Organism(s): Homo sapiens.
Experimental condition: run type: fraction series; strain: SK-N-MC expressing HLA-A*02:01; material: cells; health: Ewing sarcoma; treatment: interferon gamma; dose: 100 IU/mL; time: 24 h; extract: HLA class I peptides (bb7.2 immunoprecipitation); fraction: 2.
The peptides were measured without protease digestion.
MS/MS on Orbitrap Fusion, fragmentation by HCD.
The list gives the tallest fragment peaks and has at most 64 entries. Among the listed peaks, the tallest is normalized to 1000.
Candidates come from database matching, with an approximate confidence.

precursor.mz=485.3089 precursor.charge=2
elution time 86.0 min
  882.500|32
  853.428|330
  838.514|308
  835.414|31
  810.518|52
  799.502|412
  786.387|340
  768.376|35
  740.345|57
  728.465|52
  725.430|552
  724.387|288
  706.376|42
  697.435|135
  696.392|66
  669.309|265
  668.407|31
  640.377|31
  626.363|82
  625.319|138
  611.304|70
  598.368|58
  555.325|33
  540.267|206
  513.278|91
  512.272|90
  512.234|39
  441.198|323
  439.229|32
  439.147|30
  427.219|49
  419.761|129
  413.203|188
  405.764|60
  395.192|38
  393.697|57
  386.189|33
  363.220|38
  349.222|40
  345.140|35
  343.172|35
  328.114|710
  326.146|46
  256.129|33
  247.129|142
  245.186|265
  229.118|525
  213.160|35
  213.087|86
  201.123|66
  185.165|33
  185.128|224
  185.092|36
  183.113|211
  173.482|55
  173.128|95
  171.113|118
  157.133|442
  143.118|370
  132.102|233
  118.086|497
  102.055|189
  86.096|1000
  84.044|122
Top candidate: GIADRLVLL, 0.99
Elemental formula: C44H80N12O12; Monoisotopic mass: 968.6019 Da; Intensity explained: 37%; Source protein: Ubiquitin-conjugating enzyme E2 variant 3 (UEVLD, Q8IX04); Precursor neutral mass: 968.603 Da; Residues whose order the peaks leave open: G1-I2, D4-R5
Fragment matches: y(1) 132.102; y(2) 245.186; y(6) 728.465; y(7) 799.502; b(2) 171.113; b(5) 513.278; b(6) 626.363; b(7) 725.430; b(7)²⁺ 363.220; b(8) 838.514; b(8)²⁺ 419.761; a(2) 143.118; a(6) 598.368; a(7) 697.435; a(8) 810.518; ADR internal 343.172; Imm-L/I 86.096
Likely also present: ALPDDLVEV (2+), giving y(1) 118.086; b(2) 185.128; y(2) 247.129; b(5) 512.234; b(6) 625.319; b(7) 724.387; y(7) 786.387; b(8) 853.428